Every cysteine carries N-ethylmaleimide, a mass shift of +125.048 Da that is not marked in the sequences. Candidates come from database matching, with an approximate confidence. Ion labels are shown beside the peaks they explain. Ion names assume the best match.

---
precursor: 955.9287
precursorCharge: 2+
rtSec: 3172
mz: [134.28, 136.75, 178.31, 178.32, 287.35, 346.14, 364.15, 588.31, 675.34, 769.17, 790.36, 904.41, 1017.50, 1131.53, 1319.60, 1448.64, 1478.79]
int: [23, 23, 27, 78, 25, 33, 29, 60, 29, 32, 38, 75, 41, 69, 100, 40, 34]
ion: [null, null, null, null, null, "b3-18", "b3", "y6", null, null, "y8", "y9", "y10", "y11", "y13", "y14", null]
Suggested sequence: FSEVEGMNINSDGVEGAR
ID confidence: 90%
Modified residues: none
Chemical formula: C78H123N23O31S
Calculated mass: 1909.8476 Da
Share of listed intensity explained: 64%
Observed mass: 1909.843 Da
Residues the ladder does not order: F1-E3, G6-M7, S11-D12, G13-R18

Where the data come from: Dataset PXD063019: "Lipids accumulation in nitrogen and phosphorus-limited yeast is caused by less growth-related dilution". Species listed for the study: Yarrowia lipolytica and Rhodotorula toruloides. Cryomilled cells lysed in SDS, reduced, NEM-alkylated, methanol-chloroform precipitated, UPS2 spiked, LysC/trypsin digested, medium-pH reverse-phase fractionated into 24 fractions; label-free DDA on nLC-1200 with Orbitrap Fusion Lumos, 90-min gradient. Recorded for this sample: strain: IFO0880; material: cells; method: label-free data-dependent acquisition, Orbitrap Fusion Lumos. The protein sample was treated with trypsin for digestion. Tandem mass spectra were obtained by HCD.